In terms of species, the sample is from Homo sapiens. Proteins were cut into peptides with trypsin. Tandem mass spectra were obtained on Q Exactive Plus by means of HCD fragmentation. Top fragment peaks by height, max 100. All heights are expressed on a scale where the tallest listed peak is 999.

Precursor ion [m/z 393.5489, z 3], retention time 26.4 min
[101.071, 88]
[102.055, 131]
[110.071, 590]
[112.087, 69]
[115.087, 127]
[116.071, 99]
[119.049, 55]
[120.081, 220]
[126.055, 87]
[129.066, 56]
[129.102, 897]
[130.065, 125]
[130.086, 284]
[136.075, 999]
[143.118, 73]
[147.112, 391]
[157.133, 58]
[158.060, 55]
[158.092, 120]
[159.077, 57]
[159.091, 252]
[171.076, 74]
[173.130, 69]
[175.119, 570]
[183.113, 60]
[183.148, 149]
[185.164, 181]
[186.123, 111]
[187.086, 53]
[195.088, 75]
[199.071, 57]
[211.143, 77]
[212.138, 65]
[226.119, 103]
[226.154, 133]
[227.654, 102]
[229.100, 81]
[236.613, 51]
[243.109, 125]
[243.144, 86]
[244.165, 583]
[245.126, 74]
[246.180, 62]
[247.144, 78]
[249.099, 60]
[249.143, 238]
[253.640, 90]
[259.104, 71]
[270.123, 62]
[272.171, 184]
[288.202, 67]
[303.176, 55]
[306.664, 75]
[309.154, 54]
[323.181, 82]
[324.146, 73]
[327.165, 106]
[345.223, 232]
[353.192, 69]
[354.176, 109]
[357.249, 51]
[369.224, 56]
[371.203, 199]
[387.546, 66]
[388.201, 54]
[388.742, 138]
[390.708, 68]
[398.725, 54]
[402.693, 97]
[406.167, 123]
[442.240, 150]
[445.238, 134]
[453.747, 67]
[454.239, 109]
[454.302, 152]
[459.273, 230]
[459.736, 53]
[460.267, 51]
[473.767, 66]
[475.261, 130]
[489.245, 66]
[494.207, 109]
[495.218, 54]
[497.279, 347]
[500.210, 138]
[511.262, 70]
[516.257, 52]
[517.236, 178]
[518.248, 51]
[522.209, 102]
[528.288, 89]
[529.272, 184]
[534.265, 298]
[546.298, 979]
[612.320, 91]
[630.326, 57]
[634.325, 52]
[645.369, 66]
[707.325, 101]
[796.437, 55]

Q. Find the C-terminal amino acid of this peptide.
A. That is arginine (R).

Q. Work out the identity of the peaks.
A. 101.071 -> imm. Q, 112.087 -> imm. R-NH3, 136.075 -> imm. Y, 158.092 -> y1-NH3, 175.119 -> y1, 226.119 -> b2-NH3, 243.144 -> b2, 259.104 -> int(SNG), 288.202 -> y2, 345.223 -> y3, 353.192 -> b3-H2O, 354.176 -> b3-NH3, 371.203 -> b3, 387.546 -> parent-H2O+++, 442.240 -> y4-NH3, 516.257 -> b4-H2O, 517.236 -> b4-NH3, 528.288 -> y5-H2O, 529.272 -> y5-NH3, 534.265 -> b4, 546.298 -> y5, 645.369 -> y6

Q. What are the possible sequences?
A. KNQYVSNGLR (99%)

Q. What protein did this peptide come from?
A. Spondin-2 (SPON2, Q9BUD6), residues 86 to 95.